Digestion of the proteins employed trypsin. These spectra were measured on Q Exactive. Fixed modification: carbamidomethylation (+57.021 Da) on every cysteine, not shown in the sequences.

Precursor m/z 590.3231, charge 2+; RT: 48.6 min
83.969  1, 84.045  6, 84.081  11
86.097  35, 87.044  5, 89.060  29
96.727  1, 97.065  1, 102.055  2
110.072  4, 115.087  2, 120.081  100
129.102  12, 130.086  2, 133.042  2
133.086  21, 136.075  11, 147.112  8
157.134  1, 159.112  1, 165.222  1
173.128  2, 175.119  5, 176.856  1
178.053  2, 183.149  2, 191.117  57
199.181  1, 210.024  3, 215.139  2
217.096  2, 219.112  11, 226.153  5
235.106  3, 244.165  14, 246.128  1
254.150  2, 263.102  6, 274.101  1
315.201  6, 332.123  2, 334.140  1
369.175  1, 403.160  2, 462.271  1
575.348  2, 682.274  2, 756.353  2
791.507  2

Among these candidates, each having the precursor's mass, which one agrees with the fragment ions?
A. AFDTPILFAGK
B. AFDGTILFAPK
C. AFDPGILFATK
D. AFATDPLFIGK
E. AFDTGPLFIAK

B, sequence AFDGTILFAPK. Match counts for b and y ions: 3 for A, 7 for B, 3 for C, 2 for D and 3 for E.

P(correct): 0.99
Peak labels:
84.081 → K-NH3 immonium
86.097 → L/I immonium
120.081 → F immonium
129.102 → y1-H2O
130.086 → y1-NH3
147.112 → y1
191.117 → a2
215.139 → internal TI
219.112 → b2
226.153 → y2-H2O
235.106 → internal FD-CO
244.165 → y2
263.102 → internal FD
274.101 → internal DGT
315.201 → y3
334.140 → b3
462.271 → y4
575.348 → y5